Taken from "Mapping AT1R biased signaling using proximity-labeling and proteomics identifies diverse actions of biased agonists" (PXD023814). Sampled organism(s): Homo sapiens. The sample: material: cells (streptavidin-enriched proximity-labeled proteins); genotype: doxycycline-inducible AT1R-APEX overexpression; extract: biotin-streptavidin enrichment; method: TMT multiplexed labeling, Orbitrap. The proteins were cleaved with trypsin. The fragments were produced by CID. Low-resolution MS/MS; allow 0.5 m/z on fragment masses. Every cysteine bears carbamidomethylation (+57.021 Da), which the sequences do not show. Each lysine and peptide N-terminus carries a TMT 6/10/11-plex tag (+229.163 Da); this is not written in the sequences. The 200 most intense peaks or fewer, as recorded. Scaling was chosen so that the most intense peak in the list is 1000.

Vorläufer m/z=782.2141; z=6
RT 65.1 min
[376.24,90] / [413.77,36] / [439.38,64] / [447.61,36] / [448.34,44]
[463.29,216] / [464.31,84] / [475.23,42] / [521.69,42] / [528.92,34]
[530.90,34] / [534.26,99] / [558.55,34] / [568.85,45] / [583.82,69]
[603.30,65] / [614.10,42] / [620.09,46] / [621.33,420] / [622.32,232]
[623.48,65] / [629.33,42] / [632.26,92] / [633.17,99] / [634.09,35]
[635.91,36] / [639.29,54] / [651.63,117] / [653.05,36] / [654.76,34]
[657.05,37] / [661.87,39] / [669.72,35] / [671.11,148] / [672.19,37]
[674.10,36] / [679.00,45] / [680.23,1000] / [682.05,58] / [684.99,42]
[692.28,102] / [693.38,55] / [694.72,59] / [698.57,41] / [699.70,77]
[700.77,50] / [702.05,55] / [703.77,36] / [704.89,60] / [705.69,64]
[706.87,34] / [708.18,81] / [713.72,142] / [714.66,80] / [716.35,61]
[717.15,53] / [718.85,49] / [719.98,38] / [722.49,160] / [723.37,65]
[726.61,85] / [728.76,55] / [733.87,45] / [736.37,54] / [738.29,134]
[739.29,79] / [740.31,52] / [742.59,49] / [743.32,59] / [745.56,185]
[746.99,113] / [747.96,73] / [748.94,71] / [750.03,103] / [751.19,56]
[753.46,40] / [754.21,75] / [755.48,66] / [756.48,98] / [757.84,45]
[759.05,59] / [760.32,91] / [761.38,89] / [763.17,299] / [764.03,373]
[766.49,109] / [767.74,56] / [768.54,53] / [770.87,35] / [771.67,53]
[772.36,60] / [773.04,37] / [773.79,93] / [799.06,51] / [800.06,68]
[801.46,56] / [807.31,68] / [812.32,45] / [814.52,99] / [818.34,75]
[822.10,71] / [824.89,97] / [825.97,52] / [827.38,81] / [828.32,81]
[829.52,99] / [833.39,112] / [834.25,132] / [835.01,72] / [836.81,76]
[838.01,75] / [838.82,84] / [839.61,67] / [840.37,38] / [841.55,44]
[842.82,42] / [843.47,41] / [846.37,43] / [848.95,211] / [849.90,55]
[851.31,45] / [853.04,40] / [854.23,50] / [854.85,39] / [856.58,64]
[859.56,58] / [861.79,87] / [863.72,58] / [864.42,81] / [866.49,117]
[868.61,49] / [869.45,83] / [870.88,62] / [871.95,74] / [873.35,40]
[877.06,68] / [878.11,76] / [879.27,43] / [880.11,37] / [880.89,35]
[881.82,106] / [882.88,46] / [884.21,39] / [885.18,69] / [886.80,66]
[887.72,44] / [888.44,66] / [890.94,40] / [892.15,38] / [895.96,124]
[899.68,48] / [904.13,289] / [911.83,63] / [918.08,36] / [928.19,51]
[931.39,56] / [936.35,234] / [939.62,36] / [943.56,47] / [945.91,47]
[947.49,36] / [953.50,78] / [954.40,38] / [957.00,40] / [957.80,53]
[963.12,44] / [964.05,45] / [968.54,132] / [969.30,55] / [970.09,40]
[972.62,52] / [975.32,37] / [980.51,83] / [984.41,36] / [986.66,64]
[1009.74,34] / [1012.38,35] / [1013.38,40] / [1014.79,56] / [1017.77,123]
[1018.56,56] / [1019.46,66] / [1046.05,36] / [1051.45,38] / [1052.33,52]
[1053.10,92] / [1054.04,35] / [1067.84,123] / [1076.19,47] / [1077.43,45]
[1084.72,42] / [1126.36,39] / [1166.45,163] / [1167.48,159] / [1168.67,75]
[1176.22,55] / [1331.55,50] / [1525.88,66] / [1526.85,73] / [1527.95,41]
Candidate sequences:
* AFDEDEDDPYVPM[Oxidation]RPGVATPLVSSSDYMPMAPQNVSASK 0.40
* AFDEDEDDPYVPMRPGVATPLVSSSDYM[Oxidation]PMAPQNVSASK 0.35
* AFDEDEDDPYVPMRPGVATPLVSSSDYMPM[Oxidation]APQNVSASK 0.10
The site of the modification is ambiguous.
Taxon: Homo sapiens; Measured neutral mass: 4687.241 Da
Identified fragments, taking the likeliest candidate: y1 = 376.24; y2 = 463.29; y2 iso1 = 464.31; y3 = 534.26; y4 = 621.33; y11++ = 680.23; b4 = 692.28; b4 iso1 = 693.38; y12++ = 745.56; b5 = 807.31; b6 = 936.35; b7 = 1051.45; b8 = 1166.45